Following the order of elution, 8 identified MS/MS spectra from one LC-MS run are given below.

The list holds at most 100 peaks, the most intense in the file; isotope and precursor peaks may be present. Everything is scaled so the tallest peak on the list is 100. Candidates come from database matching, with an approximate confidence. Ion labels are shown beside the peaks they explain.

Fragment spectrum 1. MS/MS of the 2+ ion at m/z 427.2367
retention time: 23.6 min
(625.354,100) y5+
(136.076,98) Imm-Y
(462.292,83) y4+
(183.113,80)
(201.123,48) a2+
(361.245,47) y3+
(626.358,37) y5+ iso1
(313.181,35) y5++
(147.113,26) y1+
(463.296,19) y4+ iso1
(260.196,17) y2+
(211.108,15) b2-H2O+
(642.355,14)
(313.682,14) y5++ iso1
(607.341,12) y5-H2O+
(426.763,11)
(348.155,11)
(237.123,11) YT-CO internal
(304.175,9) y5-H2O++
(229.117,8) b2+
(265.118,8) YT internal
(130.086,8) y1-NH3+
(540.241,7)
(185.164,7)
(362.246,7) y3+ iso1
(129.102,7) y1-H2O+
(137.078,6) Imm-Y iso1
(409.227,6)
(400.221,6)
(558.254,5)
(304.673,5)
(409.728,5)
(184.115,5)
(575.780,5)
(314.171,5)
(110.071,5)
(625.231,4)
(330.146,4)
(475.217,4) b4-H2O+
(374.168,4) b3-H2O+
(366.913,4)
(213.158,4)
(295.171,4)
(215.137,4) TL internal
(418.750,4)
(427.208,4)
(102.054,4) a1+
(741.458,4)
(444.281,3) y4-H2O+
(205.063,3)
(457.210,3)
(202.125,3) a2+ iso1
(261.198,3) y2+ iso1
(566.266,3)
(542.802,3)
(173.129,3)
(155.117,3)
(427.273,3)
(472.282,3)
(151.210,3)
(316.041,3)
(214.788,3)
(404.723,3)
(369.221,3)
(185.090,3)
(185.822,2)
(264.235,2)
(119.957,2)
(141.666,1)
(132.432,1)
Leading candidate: EVYTTLK, 99%
Formula: C39H64N8O13
Monoisotopic mass: 852.4593 Da
Explained intensity: 71%

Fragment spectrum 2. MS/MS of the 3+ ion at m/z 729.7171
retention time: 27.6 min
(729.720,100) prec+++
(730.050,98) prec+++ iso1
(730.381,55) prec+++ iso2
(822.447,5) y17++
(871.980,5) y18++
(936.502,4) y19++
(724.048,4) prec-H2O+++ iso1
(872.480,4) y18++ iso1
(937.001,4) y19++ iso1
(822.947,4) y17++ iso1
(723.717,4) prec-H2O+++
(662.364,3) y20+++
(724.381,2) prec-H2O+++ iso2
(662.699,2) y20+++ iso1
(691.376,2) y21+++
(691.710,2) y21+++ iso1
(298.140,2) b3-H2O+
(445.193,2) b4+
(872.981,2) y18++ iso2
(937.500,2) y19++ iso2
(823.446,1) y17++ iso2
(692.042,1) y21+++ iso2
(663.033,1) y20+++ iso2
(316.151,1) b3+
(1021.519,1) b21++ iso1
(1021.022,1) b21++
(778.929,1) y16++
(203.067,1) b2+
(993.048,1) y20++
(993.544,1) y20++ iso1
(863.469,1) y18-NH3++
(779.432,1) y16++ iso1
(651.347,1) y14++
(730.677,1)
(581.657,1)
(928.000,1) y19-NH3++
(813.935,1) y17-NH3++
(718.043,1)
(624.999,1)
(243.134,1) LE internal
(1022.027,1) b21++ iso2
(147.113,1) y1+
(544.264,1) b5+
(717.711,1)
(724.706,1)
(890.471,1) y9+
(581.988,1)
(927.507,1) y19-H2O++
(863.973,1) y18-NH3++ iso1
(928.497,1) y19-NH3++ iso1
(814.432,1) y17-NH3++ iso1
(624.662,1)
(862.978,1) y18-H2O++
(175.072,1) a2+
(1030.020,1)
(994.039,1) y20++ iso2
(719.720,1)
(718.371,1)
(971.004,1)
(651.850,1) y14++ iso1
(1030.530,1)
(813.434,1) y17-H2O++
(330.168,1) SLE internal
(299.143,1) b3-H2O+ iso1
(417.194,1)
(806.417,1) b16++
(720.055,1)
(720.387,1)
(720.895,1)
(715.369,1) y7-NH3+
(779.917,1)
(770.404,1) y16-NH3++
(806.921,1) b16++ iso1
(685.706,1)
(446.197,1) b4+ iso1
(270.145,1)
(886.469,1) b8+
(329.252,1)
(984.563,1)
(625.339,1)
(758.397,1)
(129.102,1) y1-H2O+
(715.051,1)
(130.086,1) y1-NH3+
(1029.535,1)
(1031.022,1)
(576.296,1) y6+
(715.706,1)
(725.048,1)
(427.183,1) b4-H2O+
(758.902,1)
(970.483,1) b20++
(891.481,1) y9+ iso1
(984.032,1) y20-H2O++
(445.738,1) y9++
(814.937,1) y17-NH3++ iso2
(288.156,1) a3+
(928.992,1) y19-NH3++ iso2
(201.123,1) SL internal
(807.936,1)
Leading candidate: DSLEVSVRPGSGISARPSSGTK, 99%
Formula: C90H155N29O34
Monoisotopic mass: 2186.1291 Da
Explained intensity: 98%

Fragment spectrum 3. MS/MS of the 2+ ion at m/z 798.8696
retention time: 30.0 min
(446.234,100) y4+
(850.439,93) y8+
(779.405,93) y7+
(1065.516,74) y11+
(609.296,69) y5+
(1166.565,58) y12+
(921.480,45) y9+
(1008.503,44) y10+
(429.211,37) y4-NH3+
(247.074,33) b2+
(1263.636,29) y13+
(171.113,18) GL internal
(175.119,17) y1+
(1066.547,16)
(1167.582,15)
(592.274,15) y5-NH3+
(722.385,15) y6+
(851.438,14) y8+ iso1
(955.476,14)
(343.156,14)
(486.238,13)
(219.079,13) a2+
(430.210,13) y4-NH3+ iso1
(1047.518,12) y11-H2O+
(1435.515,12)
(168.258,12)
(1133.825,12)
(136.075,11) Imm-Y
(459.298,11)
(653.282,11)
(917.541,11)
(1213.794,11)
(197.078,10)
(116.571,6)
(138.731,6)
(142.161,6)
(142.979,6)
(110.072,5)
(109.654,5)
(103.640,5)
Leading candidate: MDSPTGSAAGLYPSSR, 99%
Formula: C66H105N19O25S
Monoisotopic mass: 1595.7250 Da
Explained intensity: 80%

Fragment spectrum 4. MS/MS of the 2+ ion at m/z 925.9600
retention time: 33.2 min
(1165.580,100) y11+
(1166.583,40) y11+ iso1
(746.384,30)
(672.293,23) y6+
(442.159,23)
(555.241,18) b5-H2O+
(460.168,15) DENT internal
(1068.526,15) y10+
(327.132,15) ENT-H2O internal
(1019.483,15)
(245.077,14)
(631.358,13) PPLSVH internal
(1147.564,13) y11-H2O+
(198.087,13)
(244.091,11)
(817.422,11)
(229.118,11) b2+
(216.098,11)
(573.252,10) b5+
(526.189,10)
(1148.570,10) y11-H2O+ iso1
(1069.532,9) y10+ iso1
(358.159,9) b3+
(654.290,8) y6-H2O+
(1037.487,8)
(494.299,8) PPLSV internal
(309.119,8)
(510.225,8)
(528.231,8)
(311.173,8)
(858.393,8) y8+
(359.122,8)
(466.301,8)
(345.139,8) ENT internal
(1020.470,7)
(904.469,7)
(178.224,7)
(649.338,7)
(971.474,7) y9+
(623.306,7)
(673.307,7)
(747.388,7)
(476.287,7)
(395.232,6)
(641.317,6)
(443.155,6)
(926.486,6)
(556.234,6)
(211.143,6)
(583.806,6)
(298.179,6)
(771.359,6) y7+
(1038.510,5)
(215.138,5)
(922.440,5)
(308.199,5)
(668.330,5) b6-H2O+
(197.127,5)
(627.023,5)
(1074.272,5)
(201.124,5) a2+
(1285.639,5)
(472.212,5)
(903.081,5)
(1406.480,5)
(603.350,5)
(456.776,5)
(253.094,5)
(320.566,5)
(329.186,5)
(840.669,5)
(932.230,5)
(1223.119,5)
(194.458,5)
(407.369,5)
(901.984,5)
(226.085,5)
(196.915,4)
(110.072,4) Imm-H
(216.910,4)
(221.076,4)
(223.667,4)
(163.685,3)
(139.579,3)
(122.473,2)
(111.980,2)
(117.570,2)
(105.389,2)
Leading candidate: LDENTIPPLSVHDASDK, 99%
Formula: C79H127N21O30
Monoisotopic mass: 1849.9058 Da
Explained intensity: 45%

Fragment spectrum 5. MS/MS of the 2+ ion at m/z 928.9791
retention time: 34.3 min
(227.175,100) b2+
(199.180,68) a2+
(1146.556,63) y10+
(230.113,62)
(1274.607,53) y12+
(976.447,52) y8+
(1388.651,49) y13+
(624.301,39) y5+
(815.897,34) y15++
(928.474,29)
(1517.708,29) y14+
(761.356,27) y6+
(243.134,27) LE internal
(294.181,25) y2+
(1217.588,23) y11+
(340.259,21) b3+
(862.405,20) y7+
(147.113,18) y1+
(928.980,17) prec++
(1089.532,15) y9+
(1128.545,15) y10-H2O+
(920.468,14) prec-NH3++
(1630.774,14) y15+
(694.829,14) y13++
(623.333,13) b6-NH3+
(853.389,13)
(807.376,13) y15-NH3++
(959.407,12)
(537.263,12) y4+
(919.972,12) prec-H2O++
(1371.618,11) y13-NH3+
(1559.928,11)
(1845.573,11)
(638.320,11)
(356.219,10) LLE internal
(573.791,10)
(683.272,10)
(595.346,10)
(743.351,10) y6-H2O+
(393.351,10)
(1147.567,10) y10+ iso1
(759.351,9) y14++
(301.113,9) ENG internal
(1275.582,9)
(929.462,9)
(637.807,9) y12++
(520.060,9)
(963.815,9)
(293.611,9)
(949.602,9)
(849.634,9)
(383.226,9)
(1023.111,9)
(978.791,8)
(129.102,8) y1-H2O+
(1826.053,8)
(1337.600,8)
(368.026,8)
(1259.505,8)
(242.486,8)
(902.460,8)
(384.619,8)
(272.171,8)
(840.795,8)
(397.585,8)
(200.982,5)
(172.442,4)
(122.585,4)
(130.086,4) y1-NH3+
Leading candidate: LLLENGAGINTHSNEFK, 99%
Formula: C81H129N23O27
Monoisotopic mass: 1855.9428 Da
Explained intensity: 70%

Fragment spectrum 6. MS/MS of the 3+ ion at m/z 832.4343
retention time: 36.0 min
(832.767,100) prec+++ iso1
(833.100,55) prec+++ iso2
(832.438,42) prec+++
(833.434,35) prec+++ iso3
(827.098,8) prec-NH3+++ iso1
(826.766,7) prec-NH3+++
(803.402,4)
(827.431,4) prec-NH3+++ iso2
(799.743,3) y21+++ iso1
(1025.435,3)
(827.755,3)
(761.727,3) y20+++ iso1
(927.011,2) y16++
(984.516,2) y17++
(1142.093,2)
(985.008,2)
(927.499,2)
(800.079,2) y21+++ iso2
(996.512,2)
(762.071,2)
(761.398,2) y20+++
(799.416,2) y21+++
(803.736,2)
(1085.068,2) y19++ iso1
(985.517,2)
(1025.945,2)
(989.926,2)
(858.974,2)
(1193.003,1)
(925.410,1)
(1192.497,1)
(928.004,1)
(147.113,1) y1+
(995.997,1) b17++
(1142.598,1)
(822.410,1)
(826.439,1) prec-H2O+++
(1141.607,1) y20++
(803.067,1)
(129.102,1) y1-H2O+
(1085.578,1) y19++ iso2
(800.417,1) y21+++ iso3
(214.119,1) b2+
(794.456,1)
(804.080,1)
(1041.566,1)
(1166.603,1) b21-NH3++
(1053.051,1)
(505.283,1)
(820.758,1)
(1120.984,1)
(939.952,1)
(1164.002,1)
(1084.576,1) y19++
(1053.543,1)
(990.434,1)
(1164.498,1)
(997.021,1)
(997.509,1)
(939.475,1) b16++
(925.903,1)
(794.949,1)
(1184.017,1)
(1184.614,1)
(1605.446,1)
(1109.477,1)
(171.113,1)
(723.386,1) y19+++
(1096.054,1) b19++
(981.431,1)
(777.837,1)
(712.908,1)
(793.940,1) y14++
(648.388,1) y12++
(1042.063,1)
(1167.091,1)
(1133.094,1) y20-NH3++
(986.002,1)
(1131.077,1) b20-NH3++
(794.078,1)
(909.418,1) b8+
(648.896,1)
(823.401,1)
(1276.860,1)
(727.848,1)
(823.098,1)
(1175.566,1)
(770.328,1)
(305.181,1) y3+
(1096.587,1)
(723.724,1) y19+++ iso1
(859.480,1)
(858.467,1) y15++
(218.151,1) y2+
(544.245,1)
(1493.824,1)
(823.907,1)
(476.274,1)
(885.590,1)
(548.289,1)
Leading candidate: VNNSLDHEYQPRPVEVIISSAK, 99%
Formula: C109H175N31O36
Monoisotopic mass: 2494.2816 Da
Explained intensity: 81%

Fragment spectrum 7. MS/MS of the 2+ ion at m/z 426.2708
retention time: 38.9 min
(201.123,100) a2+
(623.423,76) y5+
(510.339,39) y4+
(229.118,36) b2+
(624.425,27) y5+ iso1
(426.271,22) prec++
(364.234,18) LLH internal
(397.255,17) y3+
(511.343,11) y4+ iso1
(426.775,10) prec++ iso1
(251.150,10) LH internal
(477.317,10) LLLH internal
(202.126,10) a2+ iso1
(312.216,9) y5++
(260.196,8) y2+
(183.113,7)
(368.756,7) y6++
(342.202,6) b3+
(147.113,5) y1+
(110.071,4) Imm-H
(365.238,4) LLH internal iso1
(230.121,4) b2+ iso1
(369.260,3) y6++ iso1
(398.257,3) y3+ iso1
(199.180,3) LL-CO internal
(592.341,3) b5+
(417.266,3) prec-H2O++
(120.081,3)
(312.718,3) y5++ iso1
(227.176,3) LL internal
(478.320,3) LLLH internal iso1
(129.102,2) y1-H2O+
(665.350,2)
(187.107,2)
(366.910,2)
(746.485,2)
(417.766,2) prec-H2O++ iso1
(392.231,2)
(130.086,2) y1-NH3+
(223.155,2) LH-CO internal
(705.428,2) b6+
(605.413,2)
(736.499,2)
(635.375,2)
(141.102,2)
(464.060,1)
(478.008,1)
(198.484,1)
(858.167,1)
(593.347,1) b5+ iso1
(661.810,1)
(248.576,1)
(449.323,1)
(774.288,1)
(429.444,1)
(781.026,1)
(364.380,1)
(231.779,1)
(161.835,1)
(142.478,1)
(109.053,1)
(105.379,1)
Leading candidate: DLLLHLK, 99%
Formula: C40H70N10O10
Monoisotopic mass: 850.5276 Da
Explained intensity: 91%

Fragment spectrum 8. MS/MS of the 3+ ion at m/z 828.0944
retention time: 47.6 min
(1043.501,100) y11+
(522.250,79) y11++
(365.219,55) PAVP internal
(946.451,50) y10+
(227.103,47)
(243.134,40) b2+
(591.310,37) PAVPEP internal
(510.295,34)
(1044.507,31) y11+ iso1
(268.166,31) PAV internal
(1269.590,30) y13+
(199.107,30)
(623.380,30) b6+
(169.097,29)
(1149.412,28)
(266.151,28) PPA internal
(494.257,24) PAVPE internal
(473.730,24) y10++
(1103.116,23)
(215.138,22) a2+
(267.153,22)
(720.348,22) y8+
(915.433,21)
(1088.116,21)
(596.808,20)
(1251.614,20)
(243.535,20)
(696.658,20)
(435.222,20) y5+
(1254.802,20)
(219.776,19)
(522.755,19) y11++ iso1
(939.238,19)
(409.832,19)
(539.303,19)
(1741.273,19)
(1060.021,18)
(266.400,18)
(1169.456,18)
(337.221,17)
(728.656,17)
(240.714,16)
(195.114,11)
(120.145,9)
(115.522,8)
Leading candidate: LELPAVPEPPAVPEPPEGLDSGSGK, 90%
Formula: C111H176N26O38
Monoisotopic mass: 2481.2639 Da
Explained intensity: 52%

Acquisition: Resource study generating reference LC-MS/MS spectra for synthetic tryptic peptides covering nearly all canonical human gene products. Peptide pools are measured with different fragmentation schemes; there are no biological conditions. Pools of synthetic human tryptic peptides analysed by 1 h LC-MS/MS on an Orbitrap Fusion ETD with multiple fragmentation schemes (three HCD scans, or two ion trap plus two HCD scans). Sample conditions: run type: standard. Fragmentation was carried out by HCD. Material: synthetic peptides.